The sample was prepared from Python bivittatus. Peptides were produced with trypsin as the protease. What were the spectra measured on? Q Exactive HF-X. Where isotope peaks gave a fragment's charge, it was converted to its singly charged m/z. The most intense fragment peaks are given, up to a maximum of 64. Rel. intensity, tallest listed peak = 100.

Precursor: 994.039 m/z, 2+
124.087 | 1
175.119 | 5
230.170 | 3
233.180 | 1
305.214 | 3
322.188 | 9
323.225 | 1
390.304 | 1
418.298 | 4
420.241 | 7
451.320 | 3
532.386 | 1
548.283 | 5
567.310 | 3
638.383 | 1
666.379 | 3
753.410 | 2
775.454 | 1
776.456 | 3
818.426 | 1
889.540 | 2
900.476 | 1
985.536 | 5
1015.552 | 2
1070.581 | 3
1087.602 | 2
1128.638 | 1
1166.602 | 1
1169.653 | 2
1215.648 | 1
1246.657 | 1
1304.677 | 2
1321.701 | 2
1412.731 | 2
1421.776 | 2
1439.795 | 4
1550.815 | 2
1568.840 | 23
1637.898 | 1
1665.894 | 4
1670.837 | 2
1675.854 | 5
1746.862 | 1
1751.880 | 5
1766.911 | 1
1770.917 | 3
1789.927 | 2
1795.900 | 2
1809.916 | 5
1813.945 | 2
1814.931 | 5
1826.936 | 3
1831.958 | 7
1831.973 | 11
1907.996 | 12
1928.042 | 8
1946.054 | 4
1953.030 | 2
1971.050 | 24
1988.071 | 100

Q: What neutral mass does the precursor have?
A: The neutral mass is 1986.063 Da, from (m/z − 1.00728) × 2.

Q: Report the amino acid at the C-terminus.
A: That is arginine (R).

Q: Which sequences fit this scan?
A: {"[TMTpro]-DFVSFGLVGGRPEFR": "99%"}

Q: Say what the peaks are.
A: [(322.188, "y2"), (420.241, "b1"), (548.283, "y4"), (175.119, "y1"), (1665.894, "b13"), (1439.795, "b11"), (666.379, "b3"), (567.310, "b2"), (1070.581, "b7"), (305.214, "whole tag"), (1550.815, "y14-NH3"), (1321.701, "y12"), (1421.776, "b11-H2O"), (1304.677, "y12-NH3"), (1169.653, "b8"), (753.410, "b4"), (1087.602, "y10"), (900.476, "b5"), (818.426, "y7"), (638.383, "a3"), (1637.898, "a13")]

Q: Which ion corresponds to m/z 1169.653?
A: The peak at m/z 1169.653 is the ion b8, which here means the first 8 residues (DFVSFGLV), charge 1+.